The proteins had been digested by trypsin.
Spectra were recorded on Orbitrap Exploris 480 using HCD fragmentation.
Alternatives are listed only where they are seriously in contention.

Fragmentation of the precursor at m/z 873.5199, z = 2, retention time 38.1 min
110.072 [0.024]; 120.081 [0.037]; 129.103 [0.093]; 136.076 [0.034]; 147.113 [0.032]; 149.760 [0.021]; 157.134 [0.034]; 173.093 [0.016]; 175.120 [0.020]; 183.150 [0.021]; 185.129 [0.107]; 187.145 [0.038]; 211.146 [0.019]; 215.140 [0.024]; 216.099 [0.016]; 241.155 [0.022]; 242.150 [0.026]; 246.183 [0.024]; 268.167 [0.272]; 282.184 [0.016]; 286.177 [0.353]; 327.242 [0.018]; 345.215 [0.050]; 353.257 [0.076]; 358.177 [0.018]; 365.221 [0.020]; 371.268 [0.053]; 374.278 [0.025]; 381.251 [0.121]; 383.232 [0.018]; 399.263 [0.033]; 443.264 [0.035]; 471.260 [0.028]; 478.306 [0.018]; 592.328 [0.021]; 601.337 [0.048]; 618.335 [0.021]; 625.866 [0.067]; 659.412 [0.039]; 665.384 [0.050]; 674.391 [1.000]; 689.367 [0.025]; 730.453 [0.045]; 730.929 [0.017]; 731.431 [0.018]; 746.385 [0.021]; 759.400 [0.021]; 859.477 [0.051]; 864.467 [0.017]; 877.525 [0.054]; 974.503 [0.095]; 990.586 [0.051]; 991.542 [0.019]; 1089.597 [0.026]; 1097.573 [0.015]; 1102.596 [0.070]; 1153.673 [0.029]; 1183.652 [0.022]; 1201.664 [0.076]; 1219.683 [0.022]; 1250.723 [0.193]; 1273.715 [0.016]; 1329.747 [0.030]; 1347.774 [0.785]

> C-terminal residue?
Lysine, K.

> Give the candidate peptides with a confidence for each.
LATLPPYLFAGIDKVK
Match confidence: firm

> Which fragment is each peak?
| m/z | ion |
|---|---|
| 147.113 | y1 |
| 246.183 | y2 |
| 374.278 | y3 |
| 659.412 | y6 |
| 730.453 | y7 |
| 877.525 | y8 |
| 1153.673 | y10 |
| 1250.723 | y11 |
| 625.866 | y11++ |
| 1347.774 | y12 |
| 674.391 | y12++ |
| 730.929 | y13++ |
| 185.129 | b2 |
| 286.177 | b3 |
| 399.263 | b4 |
| 129.103 | y1-H2O |
| 665.384 | y12-H2O++ |
| 268.167 | b3-H2O |
| 381.251 | b4-H2O |
| 478.306 | b5-H2O |
| 157.134 | a2 |
| 371.268 | a4 |
| 173.093 | int AT |
| 183.150 | int LP-CO |
| 187.145 | int TL-CO |
| 211.146 | int LP |
| 215.140 | int TL |
| 242.150 | int AGI |
| 358.177 | int PPY |
| 383.232 | int ATLP |
| 471.260 | int LPPY |
| 618.335 | int PPYLF |
| 689.367 | int PPYLFA |
| 120.081 | Imm-F |
| 136.076 | Imm-Y |
| 731.431 | y13++ isotope |

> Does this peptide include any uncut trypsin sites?
No cut occurred after K14, so the count is 1.